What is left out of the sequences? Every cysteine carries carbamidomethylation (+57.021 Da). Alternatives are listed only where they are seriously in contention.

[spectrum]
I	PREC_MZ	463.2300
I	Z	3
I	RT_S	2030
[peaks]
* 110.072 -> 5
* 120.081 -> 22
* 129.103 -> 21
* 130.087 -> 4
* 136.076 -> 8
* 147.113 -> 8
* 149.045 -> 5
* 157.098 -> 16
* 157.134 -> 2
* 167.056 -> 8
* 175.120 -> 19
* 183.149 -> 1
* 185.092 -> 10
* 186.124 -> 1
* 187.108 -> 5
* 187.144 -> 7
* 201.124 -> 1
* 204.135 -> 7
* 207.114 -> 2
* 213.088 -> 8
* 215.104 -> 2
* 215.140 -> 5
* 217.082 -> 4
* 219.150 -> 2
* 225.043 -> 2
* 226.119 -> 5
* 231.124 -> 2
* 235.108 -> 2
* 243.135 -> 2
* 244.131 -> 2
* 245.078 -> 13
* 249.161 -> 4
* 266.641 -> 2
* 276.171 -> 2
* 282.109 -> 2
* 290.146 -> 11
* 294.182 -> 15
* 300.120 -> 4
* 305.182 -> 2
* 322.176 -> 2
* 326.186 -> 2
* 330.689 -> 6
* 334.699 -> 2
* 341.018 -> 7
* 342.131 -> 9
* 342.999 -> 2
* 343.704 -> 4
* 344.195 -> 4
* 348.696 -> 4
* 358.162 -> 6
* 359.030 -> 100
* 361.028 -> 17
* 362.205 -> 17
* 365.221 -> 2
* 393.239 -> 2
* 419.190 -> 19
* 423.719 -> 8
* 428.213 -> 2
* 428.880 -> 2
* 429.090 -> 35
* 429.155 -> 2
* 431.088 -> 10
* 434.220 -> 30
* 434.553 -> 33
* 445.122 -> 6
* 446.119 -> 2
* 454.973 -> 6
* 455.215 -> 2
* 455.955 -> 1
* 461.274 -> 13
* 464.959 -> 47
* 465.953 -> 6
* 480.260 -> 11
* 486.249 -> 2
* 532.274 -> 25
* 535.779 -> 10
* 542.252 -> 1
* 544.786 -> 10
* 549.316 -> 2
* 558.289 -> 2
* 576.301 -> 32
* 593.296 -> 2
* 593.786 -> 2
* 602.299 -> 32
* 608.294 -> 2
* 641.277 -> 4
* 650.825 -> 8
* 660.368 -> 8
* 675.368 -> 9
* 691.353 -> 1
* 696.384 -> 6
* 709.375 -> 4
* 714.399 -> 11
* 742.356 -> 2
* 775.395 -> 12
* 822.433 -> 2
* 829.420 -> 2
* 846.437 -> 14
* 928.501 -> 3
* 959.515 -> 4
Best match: SPDELADKLEDR
Conf.: almost certain
Modifications: none
Chemical formula: C57H94N16O24
Bonds covered: 11 of 11
Order taken from the database: none
Fragment assignments: 157.098 is a2, 175.120 is y1, 185.092 is b2, 266.641 is y4++, 282.109 is b3-H2O, 290.146 is y2, 300.120 is b3, 322.176 is y5-NH3++, 330.689 is y5++, 342.131 is internal-PDE, 358.162 is internal-DEL, 419.190 is y3, 423.719 is y7++, 434.220 is y11+++, 434.553 is y11+++ iso1, 455.215 is internal-PDEL, 480.260 is y8++, 532.274 is y4, 535.779 is y9-H2O++, 542.252 is b5, 544.786 is y9++, 593.296 is y10-H2O++, 593.786 is y10-NH3++, 602.299 is y10++, 641.277 is internal-PDELAD, 650.825 is y11++, 660.368 is y5, 775.395 is y6, 829.420 is y7-NH3, 846.437 is y7, 959.515 is y8

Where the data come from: The sample material stems from Homo sapiens. Fragmentation by HCD.